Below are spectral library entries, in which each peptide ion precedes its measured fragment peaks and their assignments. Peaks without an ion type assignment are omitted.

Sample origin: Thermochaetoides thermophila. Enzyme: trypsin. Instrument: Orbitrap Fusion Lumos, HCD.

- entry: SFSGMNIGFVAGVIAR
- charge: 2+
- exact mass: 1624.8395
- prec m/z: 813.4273
# m/e;Relative;assignment
200.1393;4;int NI-CO
207.1123;16;a2
228.1339;5;int NI
235.1073;9;b2
246.1554;4;y2
303.1111;4;int GMN
322.1408;3;b3
359.2414;4;y3
361.1509;7;b4-H2O
390.1451;6;int SGMN
416.1954;3;int GMNI
492.1881;5;b5-H2O
510.1964;3;b5
515.3290;10;y5
586.3662;17;y6
624.2427;4;b6
685.4357;16;y7
737.3282;4;b7
832.5024;11;y8
889.5245;100;y9
1002.6086;24;y10
1116.6509;27;y11
1247.6997;7;y12
1304.7103;7;y13
1391.7535;10;y14
$$$$
Est. probability: 99%

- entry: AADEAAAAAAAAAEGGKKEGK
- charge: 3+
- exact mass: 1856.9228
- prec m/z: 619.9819
# m/e;Relative;assignment
187.0715;12;int AD
214.1183;21;int AAA
245.0764;39;int DE
258.1078;54;b3
285.1552;24;int AAAA
316.1142;41;int ADE
333.1751;13;y3
369.1394;13;b4-H2O
387.1513;39;b4
430.1955;11;a5
458.1894;23;b5
461.2713;13;y4
501.2290;12;a6
511.2138;11;b6-H2O
529.2238;20;b6
594.3210;27;y13^2+
600.2593;14;b7
629.8411;47;y14^2+
656.3538;13;y15-H2O^2+
665.3594;68;y15^2+
691.8669;23;y16-H2O^2+
700.8777;91;y16^2+
703.4077;28;y7
736.3958;100;y17^2+
800.9168;21;y18^2+
801.4153;24;y18^2+ isotope
832.4516;23;y8
858.4318;59;y19^2+
903.4861;42;y9
974.5235;52;y10
1045.5621;32;y11
1116.6035;35;y12
1187.6333;24;y13
$$$$
Est. probability: 99%

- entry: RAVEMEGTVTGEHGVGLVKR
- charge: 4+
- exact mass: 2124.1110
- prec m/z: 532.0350
# m/e;Relative;assignment
201.1229;8;int TV
327.2136;15;b3
384.8882;9;y11^3+
428.2620;8;a4
433.2714;23;y8^2+
456.2563;86;b4
526.3041;33;y10^2+
527.5320;12;parent-H2O^4+
559.3038;13;a5
572.3874;23;y5
576.8279;100;y11^2+
587.2969;66;b5
626.3616;38;y12^2+
633.3321;8;y18^3+
671.4550;9;y6
676.8853;18;y13^2+
696.3909;20;y14-H2O^2+
705.3965;49;y14^2+
716.3393;27;b6
728.4775;36;y7
760.9124;10;y15-H2O^2+
769.9188;8;y15^2+
773.3602;22;b7
856.3968;19;b8-H2O
865.5354;16;y8
874.4092;20;b8
1051.6001;11;y10
1152.6484;10;y11
$$$$
Est. probability: 99%

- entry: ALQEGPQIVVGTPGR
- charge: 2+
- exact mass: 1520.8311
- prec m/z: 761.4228
# m/e;Relative;assignment
185.1279;18;b2
226.1180;8;int PQ
230.1131;3;int QE-CO
240.0971;5;int QE-H2O
242.1493;9;int LQ
258.1078;19;int QE
283.1394;9;int GPQ
297.1176;4;int QEG-H2O
312.1658;7;y3-NH3
313.1867;18;b3
315.1295;6;int QEG
329.1925;47;y3
339.2014;4;int PQI
371.1921;4;int LQE
412.1819;6;int QEGP
414.2349;3;a4
430.2399;9;y4
442.2285;8;b4
469.2526;6;y5-H2O
487.2616;52;y5
499.2507;4;b5
512.2999;6;y10^2+
568.3207;3;y6-H2O
586.3303;46;y6
660.3566;25;y13-H2O^2+
669.3587;4;y13^2+
685.3983;65;y7
724.3619;5;b7
798.4826;30;y8
837.4437;8;b8
909.5123;4;y9-NH3
926.5420;8;y9
936.5117;4;b9
1023.5931;87;y10
1062.6019;6;y11-H2O
1080.6154;100;y11
1191.6501;7;y12-H2O
1209.6580;67;y12
1320.6844;5;y13-NH3
1337.7163;10;y13
$$$$
Est. probability: 99%